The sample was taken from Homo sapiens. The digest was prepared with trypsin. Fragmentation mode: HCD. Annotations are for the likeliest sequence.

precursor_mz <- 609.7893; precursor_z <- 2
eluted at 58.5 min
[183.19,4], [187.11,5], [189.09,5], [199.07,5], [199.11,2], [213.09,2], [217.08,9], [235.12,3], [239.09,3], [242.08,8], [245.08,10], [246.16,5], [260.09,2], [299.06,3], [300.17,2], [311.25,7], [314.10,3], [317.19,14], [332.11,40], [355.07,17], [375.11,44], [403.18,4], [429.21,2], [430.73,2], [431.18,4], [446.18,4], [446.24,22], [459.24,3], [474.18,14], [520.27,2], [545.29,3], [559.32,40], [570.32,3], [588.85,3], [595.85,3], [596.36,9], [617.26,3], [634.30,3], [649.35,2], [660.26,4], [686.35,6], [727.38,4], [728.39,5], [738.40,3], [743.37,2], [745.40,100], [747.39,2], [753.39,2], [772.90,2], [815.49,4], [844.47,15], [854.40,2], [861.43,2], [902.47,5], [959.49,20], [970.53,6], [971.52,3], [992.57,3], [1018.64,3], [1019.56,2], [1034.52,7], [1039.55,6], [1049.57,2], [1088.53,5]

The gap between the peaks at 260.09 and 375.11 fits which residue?
Between the peaks lies a gap of 115.02, matching aspartate (D), for which the residue mass is 115.03.

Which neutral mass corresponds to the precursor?
1217.564 Da, obtained as 2 × (m/z − 1.00728).

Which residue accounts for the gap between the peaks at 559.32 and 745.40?
With a residue mass of 186.08, tryptophan (W) matches the gap of 186.08.

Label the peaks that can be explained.
- 217.08: internal ED-CO
- 242.08: b2-H2O
- 245.08: internal ED
- 246.16: y2
- 260.09: b2
- 300.17: y3-NH3
- 317.19: y3
- 375.11: b3
- 429.21: y4-NH3
- 446.18: a4
- 446.24: y4
- 474.18: b4
- 559.32: y5
- 660.26: b5
- 727.38: y6-H2O
- 745.40: y6
- 844.47: y7
- 959.49: y8
- 1088.53: y9

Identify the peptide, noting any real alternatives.
1) [+43.0058]-SEDVWLEAAR [almost certain]

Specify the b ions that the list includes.
b2, b3, b4 and b5.